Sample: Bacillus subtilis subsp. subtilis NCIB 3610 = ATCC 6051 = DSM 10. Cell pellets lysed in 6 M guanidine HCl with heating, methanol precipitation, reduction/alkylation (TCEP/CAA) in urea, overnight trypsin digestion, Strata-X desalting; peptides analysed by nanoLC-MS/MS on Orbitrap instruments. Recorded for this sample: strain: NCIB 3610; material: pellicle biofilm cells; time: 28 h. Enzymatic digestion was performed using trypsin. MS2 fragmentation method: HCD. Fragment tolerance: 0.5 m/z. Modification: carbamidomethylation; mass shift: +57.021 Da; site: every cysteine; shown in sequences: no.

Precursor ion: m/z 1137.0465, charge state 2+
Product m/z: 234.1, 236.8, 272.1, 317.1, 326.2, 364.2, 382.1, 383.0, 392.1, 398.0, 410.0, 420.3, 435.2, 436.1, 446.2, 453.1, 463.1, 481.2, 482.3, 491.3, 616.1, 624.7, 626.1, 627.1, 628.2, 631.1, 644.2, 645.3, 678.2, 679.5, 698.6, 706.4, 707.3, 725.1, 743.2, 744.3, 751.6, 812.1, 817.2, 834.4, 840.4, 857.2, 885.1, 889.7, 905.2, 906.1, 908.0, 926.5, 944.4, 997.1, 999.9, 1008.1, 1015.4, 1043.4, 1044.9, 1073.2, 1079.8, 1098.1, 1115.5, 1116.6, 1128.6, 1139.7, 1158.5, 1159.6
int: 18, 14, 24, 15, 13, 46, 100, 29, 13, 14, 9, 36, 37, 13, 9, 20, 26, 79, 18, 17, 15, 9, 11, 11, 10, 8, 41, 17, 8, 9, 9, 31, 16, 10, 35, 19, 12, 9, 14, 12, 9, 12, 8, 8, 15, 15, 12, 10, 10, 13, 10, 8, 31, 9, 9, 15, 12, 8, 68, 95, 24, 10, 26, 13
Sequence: EDHVYVNSVDPLAQGGTAWSK
Est. probability: 0.99
Chemical formula: C100H149N27O34; Calculated mass: 2272.0760 Da; Mass error: +1.1 ppm; Bond coverage: 14 of 20; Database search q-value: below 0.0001; Protein: Iron-uptake system-binding protein (feuA, P40409); Taxon: Bacillus subtilis; Neutral mass: 2272.078 Da
Marked peaks:
b3: 382.1
b4: 481.2
y11: 1115.5
b3-18: 364.2
b5: 644.2
y3: 420.3
b6: 743.2
y7: 706.4
y19^2+ or a9: 1015.4
b3 13C: 383.0
b4-18: 463.1
b10: 1158.5
a4: 453.1
b6 13C: 744.3
b4 13C: 482.3
y2: 234.1
b5 13C: 645.3
y4: 491.3
y7 13C: 707.3
y9: 905.2
a5 or y12^2+: 616.1
b10 13C: 1159.6
y8: 834.4
b7: 857.2
b5-18: 626.1
b8: 944.4
b6-18: 725.1
b8-18: 926.5
b7-17: 840.4
b9: 1043.4
y6-18: 631.1